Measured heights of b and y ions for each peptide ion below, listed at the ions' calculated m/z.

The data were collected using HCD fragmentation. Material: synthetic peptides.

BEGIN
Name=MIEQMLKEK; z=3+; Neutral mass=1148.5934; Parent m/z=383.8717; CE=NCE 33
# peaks
(147.113 508) [y1+],
(245.132 251) [b2+],
(259.171 21) [y4++],
(276.155 724) [y2+],
(324.691 62) [y5++],
(374.174 62) [b3+],
(388.720 48) [y6++],
(404.250 999) [y3+],
(453.242 88) [y7++],
(509.784 47) [y8++],
(517.334 679) [y4+],
(648.375 642) [y5+],
(776.433 281) [y6+],
(905.476 327) [y7+]
END

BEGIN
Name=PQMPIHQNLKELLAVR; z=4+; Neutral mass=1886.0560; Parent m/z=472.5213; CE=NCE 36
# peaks
(175.119 443) [y1+],
(226.119 752) [b2+],
(229.658 20) [y4++],
(274.187 174) [y2+],
(345.224 896) [y3+],
(352.681 27) [b6++],
(357.159 312) [b3+],
(414.769 23) [y7++],
(416.710 104) [b7++],
(439.564 19) [b11+++],
(440.930 18) [y11+++],
(454.212 102) [b4+],
(458.309 999) [y4+],
(473.732 183) [b8++],
(477.259 19) [b12+++],
(530.274 18) [b9++],
(567.296 116) [b5+],
(571.393 577) [y5+],
(594.321 13) [b10++],
(658.843 19) [b11++],
(660.891 320) [y11++],
(700.435 653) [y6+],
(717.433 69) [y12++],
(765.959 111) [y13++],
(828.530 233) [y7+],
(831.480 25) [y14++],
(941.614 69) [y8+],
(946.456 60) [b8+],
(1055.657 163) [y9+],
(1059.540 21) [b9+],
(1183.716 79) [y10+],
(1320.775 14) [y11+]
END

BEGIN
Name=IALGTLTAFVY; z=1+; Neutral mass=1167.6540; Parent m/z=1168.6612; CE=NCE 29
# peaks
(182.081 264) [y1+],
(185.128 269) [b2+],
(298.213 285) [b3+],
(456.282 999) [b5+],
(569.366 601) [b6+],
(670.413 365) [b7+],
(741.451 935) [b8+],
(888.519 808) [b9+],
(987.587 297) [b10+]
END

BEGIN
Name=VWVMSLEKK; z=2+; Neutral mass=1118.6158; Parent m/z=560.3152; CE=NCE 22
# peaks
(147.113 168) [y1+],
(259.171 136) [y4++],
(275.208 147) [y2+],
(286.155 825) [b2+],
(385.223 188) [b3+],
(417.741 138) [y7++],
(510.781 356) [y8++],
(604.366 156) [y5+],
(735.407 370) [y6+],
(834.475 999) [y7+],
(845.423 146) [b7+]
END

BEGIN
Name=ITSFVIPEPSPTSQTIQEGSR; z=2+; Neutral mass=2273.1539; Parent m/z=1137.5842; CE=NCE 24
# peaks
(175.119 15) [y1+],
(215.139 19) [b2+],
(262.151 7) [y2+],
(302.171 11) [b3+],
(319.172 45) [y3+],
(448.215 33) [y4+],
(449.239 85) [b4+],
(548.308 830) [b5+],
(576.274 68) [y5+],
(602.302 19) [y11++],
(645.818 3) [y12++],
(661.392 411) [b6+],
(689.358 18) [y6+],
(694.344 140) [y13++],
(758.445 15) [b7+],
(758.866 8) [y14++],
(790.405 25) [y7+],
(807.392 572) [y15++],
(863.934 182) [y16++],
(887.487 50) [b8+],
(913.468 12) [y17++],
(918.464 10) [y8+],
(987.002 7) [y18++],
(1005.496 10) [y9+],
(1030.518 7) [y19++],
(1071.572 10) [b10+],
(1203.596 51) [y11+],
(1269.672 38) [b12+],
(1290.628 9) [y12+],
(1387.681 233) [y13+],
(1516.724 28) [y14+],
(1613.777 999) [y15+],
(1698.895 3) [b16+],
(1726.861 79) [y16+],
(1825.929 12) [y17+],
(1826.953 15) [b17+]
END

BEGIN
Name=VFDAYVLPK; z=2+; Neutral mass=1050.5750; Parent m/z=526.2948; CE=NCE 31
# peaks
(147.113 108) [y1+],
(244.166 567) [y2+],
(247.144 285) [b2+],
(357.250 208) [y3+],
(362.171 140) [b3+],
(456.318 66) [y4+],
(476.761 39) [y8++],
(596.271 73) [b5+],
(619.381 135) [y5+],
(690.419 247) [y6+],
(805.445 999) [y7+],
(952.514 377) [y8+]
END

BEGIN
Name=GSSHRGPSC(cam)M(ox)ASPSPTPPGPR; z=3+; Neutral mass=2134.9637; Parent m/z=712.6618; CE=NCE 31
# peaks
(145.061 8) [b2+],
(262.153 124) [y5++],
(272.172 20) [y2+],
(361.203 156) [y7++],
(369.152 16) [b4+],
(426.246 20) [y4+],
(453.246 153) [y9++],
(463.698 74) [b9++],
(496.762 36) [y10++],
(523.299 136) [y5+],
(525.253 40) [b5+],
(537.216 213) [b10++],
(572.735 291) [b11++],
(616.251 487) [b12++],
(624.346 18) [y6+],
(708.293 77) [b14++],
(721.399 364) [y7+],
(766.359 18) [b8+],
(806.366 18) [y16++],
(808.431 127) [y8+],
(884.417 22) [y17++],
(905.484 999) [y9+],
(992.516 150) [y10+],
(1063.553 62) [y11+],
(1144.462 44) [b11+],
(1231.494 95) [b12+]
END

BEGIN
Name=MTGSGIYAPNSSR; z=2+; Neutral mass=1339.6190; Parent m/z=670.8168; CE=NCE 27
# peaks
(175.119 13) [y1+],
(233.095 141) [b2+],
(262.151 15) [y2+],
(290.117 20) [b3+],
(316.162 6) [y6++],
(377.149 35) [b4+],
(434.170 48) [b5+],
(454.235 30) [y8++],
(463.226 13) [y4+],
(547.254 75) [b6+],
(554.773 14) [y11++],
(560.279 484) [y5+],
(605.297 30) [y12++],
(631.316 376) [y6+],
(710.318 27) [b7+],
(781.355 26) [b8+],
(794.379 999) [y7+],
(907.463 119) [y8+],
(964.485 245) [y9+],
(1051.517 83) [y10+],
(1108.538 309) [y11+],
(1209.586 64) [y12+]
END

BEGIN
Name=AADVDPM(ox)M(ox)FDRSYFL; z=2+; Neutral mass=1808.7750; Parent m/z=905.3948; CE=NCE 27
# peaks
(132.102 23) [y1+],
(143.081 111) [b2+],
(258.108 760) [b3+],
(279.170 388) [y2+],
(357.177 191) [b4+],
(442.234 21) [y3+],
(472.204 348) [b5+],
(529.266 17) [y4+],
(569.257 10) [b6+],
(621.270 18) [y9++],
(641.266 22) [b11++],
(669.797 999) [y10++],
(684.782 73) [b12++],
(685.367 97) [y5+],
(716.292 31) [b7+],
(727.310 56) [y11++],
(766.313 105) [b13++],
(776.844 18) [y12++],
(800.394 94) [y6+],
(834.358 12) [y13++],
(839.847 74) [b14++],
(863.327 22) [b8+],
(947.462 109) [y7+],
(1010.396 17) [b9+],
(1094.498 85) [y8+],
(1125.423 9) [b10+],
(1241.533 37) [y9+],
(1281.524 30) [b11+],
(1338.586 603) [y10+],
(1368.556 44) [b12+],
(1453.613 275) [y11+],
(1531.619 133) [b13+],
(1552.681 22) [y12+],
(1667.708 18) [y13+],
(1678.688 7) [b14+]
END

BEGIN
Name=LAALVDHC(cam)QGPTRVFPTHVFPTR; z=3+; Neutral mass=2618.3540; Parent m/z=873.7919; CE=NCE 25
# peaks
(175.119 125) [y1+],
(185.128 207) [b2+],
(256.166 467) [b3+],
(369.250 284) [b4+],
(583.345 80) [b6+],
(710.362 83) [b13++],
(720.404 80) [b7+],
(759.896 97) [b14++],
(833.430 286) [b15++],
(870.471 192) [y15++],
(950.486 370) [y16++],
(954.516 216) [y8+],
(1008.493 101) [b9+],
(1019.015 723) [y17++],
(1050.544 132) [b19++],
(1065.515 85) [b10+],
(1076.529 999) [y18++],
(1126.063 849) [y19++],
(1182.605 185) [y20++],
(1218.124 178) [y21++]
END

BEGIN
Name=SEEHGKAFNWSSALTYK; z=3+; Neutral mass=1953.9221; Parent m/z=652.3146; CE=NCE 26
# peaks
(147.113 210) [y1+],
(217.082 185) [b2+],
(310.176 191) [y2+],
(346.124 66) [b3+],
(411.224 79) [y3+],
(443.706 99) [b8++],
(483.183 131) [b4+],
(500.728 137) [b9++],
(524.308 68) [y4+],
(540.205 51) [b5+],
(593.767 249) [b10++],
(595.345 107) [y5+],
(637.283 70) [b11++],
(680.799 58) [b12++],
(682.377 532) [y6+],
(716.318 79) [b13++],
(736.880 305) [y13++],
(739.337 84) [b7+],
(769.409 999) [y7+],
(772.860 51) [b14++],
(805.410 397) [y14++],
(823.384 72) [b15++],
(869.931 204) [y15++],
(886.405 131) [b8+],
(955.488 390) [y8+],
(1000.448 112) [b9+],
(1069.531 96) [y9+]
END

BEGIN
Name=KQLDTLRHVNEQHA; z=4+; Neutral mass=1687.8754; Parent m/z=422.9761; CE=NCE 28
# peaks
(227.114 235) [y2+],
(257.161 31) [b2+],
(299.633 38) [y5++],
(330.834 5) [y8+++],
(331.526 96) [b8+++],
(349.167 171) [y6++],
(355.172 76) [y3+],
(364.549 37) [b9+++],
(368.528 18) [y9+++],
(370.245 36) [b3+],
(402.211 999) [y10+++],
(417.696 30) [y7++],
(428.256 58) [b7++],
(440.553 56) [y11+++],
(445.577 130) [b11+++],
(478.248 311) [y12+++],
(484.215 227) [y4+],
(485.272 209) [b4+],
(488.264 616) [b12+++],
(495.747 130) [y8++],
(496.785 794) [b8++],
(520.934 255) [y13+++],
(533.950 61) [b13+++],
(546.320 85) [b9++],
(552.289 117) [y9++],
(586.320 28) [b5+],
(598.258 372) [y5+],
(602.813 106) [y10++],
(660.326 180) [y11++],
(667.862 79) [b11++],
(697.326 35) [y6+],
(716.868 37) [y12++],
(731.892 83) [b12++],
(855.505 17) [b7+]
END

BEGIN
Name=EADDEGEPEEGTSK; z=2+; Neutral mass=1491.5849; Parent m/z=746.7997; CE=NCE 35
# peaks
(147.113 24) [y1+],
(201.087 72) [b2+],
(234.145 59) [y2+],
(316.114 60) [b3+],
(335.193 27) [y3+],
(374.180 17) [y7++],
(392.214 180) [y4+],
(431.141 64) [b4+],
(521.257 145) [y5+],
(560.183 18) [b5+],
(617.205 16) [b6+],
(650.299 41) [y6+],
(746.247 20) [b7+],
(747.352 999) [y7+],
(876.395 66) [y8+],
(933.416 353) [y9+],
(1062.459 76) [y10+],
(1177.485 61) [y11+],
(1292.512 70) [y12+]
END

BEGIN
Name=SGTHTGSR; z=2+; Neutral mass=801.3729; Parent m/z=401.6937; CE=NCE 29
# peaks
(175.119 115) [y1+],
(279.143 863) [y5++],
(319.172 309) [y3+],
(329.667 324) [y6++],
(358.178 210) [y7++],
(383.167 121) [b4+],
(420.220 999) [y4+],
(557.279 505) [y5+],
(658.327 90) [y6+]
END